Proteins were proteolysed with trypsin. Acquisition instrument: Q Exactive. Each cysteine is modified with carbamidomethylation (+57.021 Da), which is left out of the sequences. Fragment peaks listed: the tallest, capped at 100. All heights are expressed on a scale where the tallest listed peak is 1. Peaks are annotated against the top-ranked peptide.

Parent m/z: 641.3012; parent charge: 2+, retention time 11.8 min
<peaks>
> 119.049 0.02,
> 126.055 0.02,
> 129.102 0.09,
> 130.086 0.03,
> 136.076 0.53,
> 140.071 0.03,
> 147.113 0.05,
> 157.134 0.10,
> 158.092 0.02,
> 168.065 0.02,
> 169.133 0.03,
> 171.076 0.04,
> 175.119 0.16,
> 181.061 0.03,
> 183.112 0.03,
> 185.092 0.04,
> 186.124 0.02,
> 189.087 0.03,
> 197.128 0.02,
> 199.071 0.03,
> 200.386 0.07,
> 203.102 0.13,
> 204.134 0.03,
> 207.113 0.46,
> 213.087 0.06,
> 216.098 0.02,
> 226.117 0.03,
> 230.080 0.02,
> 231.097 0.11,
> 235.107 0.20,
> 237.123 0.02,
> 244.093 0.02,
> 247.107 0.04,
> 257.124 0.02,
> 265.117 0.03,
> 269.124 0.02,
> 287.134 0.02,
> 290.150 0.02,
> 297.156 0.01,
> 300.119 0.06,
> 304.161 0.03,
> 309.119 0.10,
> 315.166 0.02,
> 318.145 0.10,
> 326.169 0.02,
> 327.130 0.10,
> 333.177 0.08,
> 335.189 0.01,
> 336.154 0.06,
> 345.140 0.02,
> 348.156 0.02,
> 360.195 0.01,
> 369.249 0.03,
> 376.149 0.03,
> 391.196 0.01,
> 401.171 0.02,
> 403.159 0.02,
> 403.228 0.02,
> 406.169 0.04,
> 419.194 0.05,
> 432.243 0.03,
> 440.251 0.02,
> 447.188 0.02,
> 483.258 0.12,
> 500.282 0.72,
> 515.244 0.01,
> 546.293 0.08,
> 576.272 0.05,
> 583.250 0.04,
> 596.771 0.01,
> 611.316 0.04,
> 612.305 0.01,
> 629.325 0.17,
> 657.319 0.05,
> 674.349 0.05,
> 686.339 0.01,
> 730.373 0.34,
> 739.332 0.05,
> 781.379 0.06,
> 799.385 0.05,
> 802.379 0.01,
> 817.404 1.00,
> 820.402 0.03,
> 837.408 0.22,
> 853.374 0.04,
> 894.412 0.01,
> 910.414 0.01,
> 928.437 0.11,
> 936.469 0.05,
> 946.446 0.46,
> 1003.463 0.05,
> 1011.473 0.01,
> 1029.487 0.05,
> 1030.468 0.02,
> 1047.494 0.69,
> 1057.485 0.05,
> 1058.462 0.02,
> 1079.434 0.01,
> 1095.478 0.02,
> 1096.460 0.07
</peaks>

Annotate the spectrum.
y1: 175.12
y2: 304.16
y3: 403.23
y4: 500.28
y5: 629.33
y5^2: 315.17
y6: 730.37
y7: 817.40
y8: 946.45
y9: 1047.49
b2: 235.11
b3: 336.15
y1-NH3: 158.09
y2-NH3: 287.13
y4-NH3: 483.26
y5-H2O: 611.32
y8-H2O: 928.44
y9-H2O: 1029.49
y9-NH3: 1030.47
y9-H2O^2: 515.24
y10-H2O^2: 596.77
b3-H2O: 318.15
b4-H2O: 447.19
a2: 207.11
int. PV-CO: 169.13
int. ST-H2O: 171.08
int. ST: 189.09
int. PV: 197.13
int. TE-CO: 203.10
int. TE-H2O: 213.09
int. TE: 231.10
int. YT-CO: 237.12
int. YT-H2O: 247.11
int. YT: 265.12
int. EPV: 326.17
Imm-Y: 136.08

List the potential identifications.
AYTESTEPVER (very strong)
Likely also present: ALDQNYSEANR (2+, m/z 640.80): y5 576.27, y6 739.33, y7 853.37, y9 1096.46